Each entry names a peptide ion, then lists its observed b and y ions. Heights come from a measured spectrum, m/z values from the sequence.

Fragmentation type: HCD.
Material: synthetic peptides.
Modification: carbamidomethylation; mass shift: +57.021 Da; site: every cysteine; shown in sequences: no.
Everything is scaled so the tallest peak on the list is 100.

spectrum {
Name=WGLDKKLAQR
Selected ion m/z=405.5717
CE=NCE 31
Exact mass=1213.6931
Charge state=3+
(175.12) 23 [y1]
(244.11) 5 [b2]
(244.15) 2 [y4^2]
(303.18) 13 [y2]
(308.20) 6 [y5^2]
(357.19) 3 [b3]
(372.25) 42 [y6^2]
(374.21) 64 [y3]
(421.25) 2 [b7^2]
(429.76) 16 [y7^2]
(472.22) 3 [b4]
(486.30) 12 [y8^2]
(487.30) 85 [y4]
(514.81) 100 [y9^2]
(615.39) 39 [y5]
(743.49) 4 [y6]
(858.52) 4 [y7]
}

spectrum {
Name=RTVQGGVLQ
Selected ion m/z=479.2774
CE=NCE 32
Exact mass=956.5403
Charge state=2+
(147.08) 97 [y1]
(260.16) 38 [y2]
(271.66) 3 [b5^2]
(300.17) 6 [b6^2]
(357.22) 2 [b3]
(485.28) 9 [b4]
(542.30) 2 [b5]
(599.33) 35 [b6]
(698.39) 100 [b7]
(811.48) 59 [b8]
}

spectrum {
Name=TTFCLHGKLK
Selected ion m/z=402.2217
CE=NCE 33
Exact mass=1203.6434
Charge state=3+
(147.11) 76 [y1]
(203.10) 40 [b2]
(223.16) 12 [y4^2]
(260.20) 47 [y2]
(291.69) 20 [y5^2]
(348.23) 10 [y6^2]
(388.29) 15 [y3]
(428.25) 79 [y7^2]
(445.31) 97 [y4]
(501.78) 81 [y8^2]
(510.20) 7 [b4]
(552.31) 19 [y9^2]
(582.37) 100 [y5]
(695.46) 63 [y6]
(855.49) 45 [y7]
(1002.56) 2 [y8]
}

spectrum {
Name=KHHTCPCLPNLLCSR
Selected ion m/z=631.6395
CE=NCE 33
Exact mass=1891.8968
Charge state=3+
(175.12) 8 [y1]
(262.15) 3 [y2]
(266.16) 3 [b2]
(332.65) 3 [b5^2]
(381.18) 4 [b6^2]
(403.22) 3 [b3]
(422.18) 11 [y3]
(430.23) 19 [y7^2]
(461.19) 17 [b7^2]
(517.74) 9 [b8^2]
(535.27) 17 [y4]
(615.31) 3 [y10^2]
(648.35) 14 [y5]
(664.30) 7 [b5]
(679.83) 2 [b11^2]
(695.33) 2 [y11^2]
(762.39) 20 [y6]
(859.45) 100 [y7]
(921.38) 4 [b7]
(972.53) 6 [y8]
(1034.47) 10 [b8]
(1132.56) 2 [y9]
(1229.61) 2 [y10]
}

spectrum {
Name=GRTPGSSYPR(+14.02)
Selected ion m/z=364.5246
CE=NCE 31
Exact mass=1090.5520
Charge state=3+
(143.60) 6 [y2^2]
(158.09) 2 [b3^2]
(189.13) 30 [y1]
(214.13) 9 [b2]
(225.13) 2 [y3^2]
(235.13) 1 [b5^2]
(278.65) 2 [b6^2]
(286.19) 100 [y2]
(315.18) 28 [b3]
(449.25) 22 [y3]
(469.25) 24 [b5]
(536.28) 22 [y4]
(556.28) 8 [b6]
(623.31) 6 [y5]
(643.32) 10 [b7]
(680.34) 3 [y6]
}

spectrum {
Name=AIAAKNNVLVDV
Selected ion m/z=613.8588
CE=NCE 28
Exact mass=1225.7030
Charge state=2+
(118.09) 10 [y1]
(185.13) 47 [b2]
(233.11) 100 [y2]
(256.17) 18 [b3]
(327.20) 8 [b4]
(332.18) 28 [y3]
(342.20) 3 [b7^2]
(391.73) 61 [b8^2]
(445.27) 8 [y4]
(448.27) 36 [b9^2]
(455.30) 3 [b5]
(497.81) 6 [b10^2]
(555.32) 6 [b11^2]
(569.34) 13 [b6]
(683.38) 21 [b7]
(782.45) 85 [b8]
(895.54) 81 [b9]
(900.51) 8 [y8]
(971.55) 11 [y9]
(994.60) 35 [b10]
(1042.59) 31 [y10]
(1109.63) 11 [b11]
}

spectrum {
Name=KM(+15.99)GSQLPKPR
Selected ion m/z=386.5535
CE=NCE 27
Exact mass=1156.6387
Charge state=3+
(175.12) 5 [y1]
(249.16) 24 [y4^2]
(272.17) 19 [y2]
(274.63) 4 [b5^2]
(305.71) 3 [y5^2]
(331.17) 2 [b6^2]
(400.27) 7 [y3]
(413.25) 3 [y7^2]
(420.19) 2 [b4]
(441.76) 15 [y8^2]
(497.32) 100 [y4]
(515.28) 16 [y9^2]
(548.25) 25 [b5]
(610.40) 8 [y5]
(661.33) 5 [b6]
(738.46) 3 [y6]
(825.49) 1 [y7]
}

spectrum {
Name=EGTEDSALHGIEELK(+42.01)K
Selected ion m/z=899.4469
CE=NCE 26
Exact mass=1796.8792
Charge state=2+
(147.11) 36 [y1]
(317.22) 60 [y2]
(430.30) 19 [y3]
(532.19) 14 [b5]
(559.34) 19 [y4]
(633.86) 29 [y11^2]
(684.80) 6 [b13^2]
(688.39) 24 [y5]
(690.26) 17 [b7]
(691.37) 30 [y12^2]
(755.89) 17 [y13^2]
(801.47) 8 [y6]
(803.34) 7 [b8]
(806.41) 17 [y14^2]
(826.39) 20 [b15^2]
(834.93) 30 [y15^2]
(858.49) 100 [y7]
(940.40) 43 [b9]
(995.55) 98 [y8]
(997.42) 8 [b10]
(1108.64) 34 [y9]
(1110.51) 19 [b11]
(1179.67) 9 [y10]
(1239.55) 19 [b12]
(1266.71) 29 [y11]
(1368.59) 26 [b13]
(1381.73) 14 [y12]
(1481.68) 36 [b14]
(1651.78) 25 [b15]
}

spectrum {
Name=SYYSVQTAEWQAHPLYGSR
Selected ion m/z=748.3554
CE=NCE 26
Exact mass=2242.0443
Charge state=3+
(175.12) 2 [y1]
(251.10) 64 [b2]
(319.17) 6 [y3]
(414.17) 24 [b3]
(415.22) 2 [y7^2]
(450.74) 2 [y8^2]
(482.24) 4 [y4]
(501.20) 13 [b4]
(514.77) 4 [y9^2]
(595.32) 2 [y5]
(600.27) 6 [b5]
(607.81) 15 [y10^2]
(672.33) 18 [y11^2]
(692.37) 40 [y6]
(707.85) 38 [y12^2]
(728.33) 2 [b6]
(758.37) 75 [y13^2]
(822.40) 100 [y14^2]
(829.43) 16 [y7]
(871.93) 40 [y15^2]
(900.47) 10 [y8]
(915.45) 89 [y16^2]
(996.98) 60 [y17^2]
(1028.53) 6 [y9]
(1214.61) 5 [y10]
(1343.65) 2 [y11]
}

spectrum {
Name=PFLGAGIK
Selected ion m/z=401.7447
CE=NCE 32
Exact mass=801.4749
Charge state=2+
(147.11) 38 [y1]
(245.13) 54 [b2]
(260.20) 15 [y2]
(317.22) 29 [y3]
(358.21) 8 [b3]
(388.26) 17 [y4]
(415.23) 4 [b4]
(445.28) 71 [y5]
(486.27) 5 [b5]
(543.29) 7 [b6]
(558.36) 100 [y6]
(705.43) 99 [y7]
}

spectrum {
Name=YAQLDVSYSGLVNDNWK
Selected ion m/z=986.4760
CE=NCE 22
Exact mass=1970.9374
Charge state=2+
(147.11) 13 [y1]
(363.17) 38 [b3]
(447.24) 15 [y3]
(476.25) 15 [b4]
(562.26) 20 [y4]
(591.28) 32 [b5]
(676.30) 49 [y5]
(690.35) 49 [b6]
(691.34) 15 [y12^2]
(775.37) 23 [y6]
(869.43) 20 [y15^2]
(940.44) 22 [b8]
(945.48) 54 [y8]
(1032.51) 54 [y9]
(1195.57) 54 [y10]
(1282.61) 100 [y11]
(1296.65) 12 [b12]
(1381.67) 48 [y12]
(1496.70) 37 [y13]
}

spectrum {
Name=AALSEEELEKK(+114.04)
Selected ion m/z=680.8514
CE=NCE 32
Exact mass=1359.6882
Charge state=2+
(143.08) 25 [b2]
(256.17) 22 [b3]
(261.16) 27 [y1]
(343.20) 11 [b4]
(389.25) 59 [y2]
(472.24) 6 [b5]
(509.76) 1 [y7^2]
(518.29) 33 [y3]
(553.27) 7 [y8^2]
(601.28) 4 [b6]
(609.81) 7 [y9^2]
(631.38) 34 [y4]
(645.33) 2 [y10^2]
(730.33) 5 [b7]
(760.42) 38 [y5]
(843.41) 2 [b8]
(889.46) 56 [y6]
(972.45) 2 [b9]
(1018.51) 41 [y7]
(1105.54) 100 [y8]
(1218.62) 14 [y9]
(1289.66) 1 [y10]
}

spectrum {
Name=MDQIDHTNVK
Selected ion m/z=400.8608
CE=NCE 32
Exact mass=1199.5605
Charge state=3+
(147.11) 74 [y1]
(246.18) 27 [y2]
(247.07) 18 [b2]
(299.67) 24 [y5^2]
(357.18) 28 [y6^2]
(360.22) 27 [y3]
(375.13) 8 [b3]
(413.72) 18 [y7^2]
(461.27) 66 [y4]
(477.75) 4 [y8^2]
(535.27) 28 [y9^2]
(598.33) 58 [y5]
(713.36) 100 [y6]
(826.44) 50 [y7]
}